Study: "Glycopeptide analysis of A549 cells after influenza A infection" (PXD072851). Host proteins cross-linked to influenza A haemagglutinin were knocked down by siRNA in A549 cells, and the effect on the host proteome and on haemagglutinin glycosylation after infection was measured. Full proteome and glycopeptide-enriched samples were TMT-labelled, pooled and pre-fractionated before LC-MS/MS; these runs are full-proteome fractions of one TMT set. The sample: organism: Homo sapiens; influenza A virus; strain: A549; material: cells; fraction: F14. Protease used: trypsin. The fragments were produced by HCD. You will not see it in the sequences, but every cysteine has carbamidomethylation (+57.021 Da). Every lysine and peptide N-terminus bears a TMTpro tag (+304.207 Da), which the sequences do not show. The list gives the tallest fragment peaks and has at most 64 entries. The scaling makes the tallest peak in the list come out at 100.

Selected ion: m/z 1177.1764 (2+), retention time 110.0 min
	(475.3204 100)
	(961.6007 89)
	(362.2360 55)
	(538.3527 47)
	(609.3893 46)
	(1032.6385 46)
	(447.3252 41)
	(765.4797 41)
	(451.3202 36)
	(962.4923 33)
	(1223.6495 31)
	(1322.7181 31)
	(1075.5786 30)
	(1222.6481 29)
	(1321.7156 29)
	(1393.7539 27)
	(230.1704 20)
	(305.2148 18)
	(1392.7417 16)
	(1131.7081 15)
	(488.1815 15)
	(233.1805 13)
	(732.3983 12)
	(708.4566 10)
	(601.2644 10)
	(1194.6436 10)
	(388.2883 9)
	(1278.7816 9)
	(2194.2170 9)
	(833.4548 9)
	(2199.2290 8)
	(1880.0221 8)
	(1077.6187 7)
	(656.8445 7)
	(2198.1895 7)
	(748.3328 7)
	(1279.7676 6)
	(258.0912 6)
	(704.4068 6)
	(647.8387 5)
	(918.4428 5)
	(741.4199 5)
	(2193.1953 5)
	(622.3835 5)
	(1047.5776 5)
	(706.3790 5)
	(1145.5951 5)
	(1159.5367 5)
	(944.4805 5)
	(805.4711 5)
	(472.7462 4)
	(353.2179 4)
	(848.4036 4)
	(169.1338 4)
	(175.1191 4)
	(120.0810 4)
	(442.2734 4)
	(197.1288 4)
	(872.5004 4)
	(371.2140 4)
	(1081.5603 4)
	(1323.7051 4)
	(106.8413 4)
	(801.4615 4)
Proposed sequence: GLPCTELFVAPVGVASK - very high, 99%
Elemental formula: C95[13C]14H179N21[15N]4O29S | Monoisotopic mass: 2352.3372 Da | Error: +0.4 ppm | Explained intensity: 80% | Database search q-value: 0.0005 | Source protein: Ladinin-1 (LAD1, O00515) | Residues: 425-441 | Precursor neutral mass: 2352.338 Da | Residues whose order the peaks leave open: P3-C4, P11-V12
Peak assignments: 475.3204 (b2); 961.6007 (y7); 362.2360 (b1); 538.3527 (y2); 609.3893 (y3); 1032.6385 (y8); 447.3252 (a2); 765.4797 (y5); 451.3202 (y1); 962.4923 (b6); 1223.6495 (b8 M+1); 1322.7181 (b9 M+1); 1075.5786 (b7); 1222.6481 (b8); 1321.7156 (b9); 305.2148 (whole tag); 1392.7417 (b10); 1131.7081 (y9); 488.1815 (int PCTE); 732.3983 (b4); 708.4566 (y4); 601.2644 (int PCTEL); 1278.7816 (y10); 833.4548 (b5); 748.3328 (int PCTELF); 258.0912 (int PC); 704.4068 (a4); 1047.5776 (a7); 944.4805 (b6-H2O); 353.2179 (int PVGV); 169.1338 (int PV-CO); 120.0810 (F immonium); 197.1288 (int PV)